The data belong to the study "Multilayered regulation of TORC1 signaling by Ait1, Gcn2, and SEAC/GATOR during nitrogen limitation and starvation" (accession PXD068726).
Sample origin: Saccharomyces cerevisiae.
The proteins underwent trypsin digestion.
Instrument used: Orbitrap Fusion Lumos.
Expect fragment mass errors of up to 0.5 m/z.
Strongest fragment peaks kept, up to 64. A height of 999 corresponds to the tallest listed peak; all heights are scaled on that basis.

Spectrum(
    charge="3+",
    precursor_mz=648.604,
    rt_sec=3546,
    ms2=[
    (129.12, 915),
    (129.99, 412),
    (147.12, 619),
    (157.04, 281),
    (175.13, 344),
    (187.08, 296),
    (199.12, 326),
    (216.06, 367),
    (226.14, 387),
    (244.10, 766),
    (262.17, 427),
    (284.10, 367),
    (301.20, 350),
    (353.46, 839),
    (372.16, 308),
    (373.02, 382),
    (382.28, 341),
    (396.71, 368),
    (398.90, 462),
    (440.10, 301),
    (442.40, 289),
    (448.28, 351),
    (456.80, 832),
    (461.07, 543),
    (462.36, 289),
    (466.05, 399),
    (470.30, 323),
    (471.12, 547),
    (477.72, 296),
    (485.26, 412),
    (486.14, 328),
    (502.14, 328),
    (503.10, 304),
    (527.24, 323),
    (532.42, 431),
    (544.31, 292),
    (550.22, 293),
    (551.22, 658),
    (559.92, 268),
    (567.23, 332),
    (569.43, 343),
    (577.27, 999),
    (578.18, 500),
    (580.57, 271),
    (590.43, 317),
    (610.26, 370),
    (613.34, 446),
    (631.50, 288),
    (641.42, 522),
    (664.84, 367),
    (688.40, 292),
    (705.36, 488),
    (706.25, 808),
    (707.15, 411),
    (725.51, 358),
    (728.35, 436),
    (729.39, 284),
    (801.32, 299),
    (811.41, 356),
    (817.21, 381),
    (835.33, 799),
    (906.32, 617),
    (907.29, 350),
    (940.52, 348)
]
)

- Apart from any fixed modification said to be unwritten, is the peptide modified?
  Yes, phosphorylation on T8.

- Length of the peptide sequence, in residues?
  17 residues.

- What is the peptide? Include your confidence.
  KNEIGADT(ph)EAEEGEEDK
Estimated confidence: 0.99

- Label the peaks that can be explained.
  y1-H2O (129.12) | y1 (147.12) | b3 2+ or y3-H2O 2+ (187.08) | y2 (262.17) | b3 (372.16) | b4 (485.26) | y10-H3PO4 2+ (559.92) | y5 (577.27) | y5 isotope (578.18) | b6 (613.34) | y6 (706.25) | y6 isotope (707.15) | b7 (728.35) | y7 (835.33) | y8 (906.32) | y8 isotope (907.29)

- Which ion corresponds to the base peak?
  The peak at m/z 577.27 is y5: the last 5 residues (GEEDK), charge 1+.

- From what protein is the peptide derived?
  DNA polymerase alpha-binding protein (CTF4, Q01454), residues 797 to 813.

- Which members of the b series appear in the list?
  b3, b4, b6 and b7.

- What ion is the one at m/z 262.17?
  The ion y2 gives the peak at m/z 262.17; it corresponds to the last 2 residues (DK), charge 1+.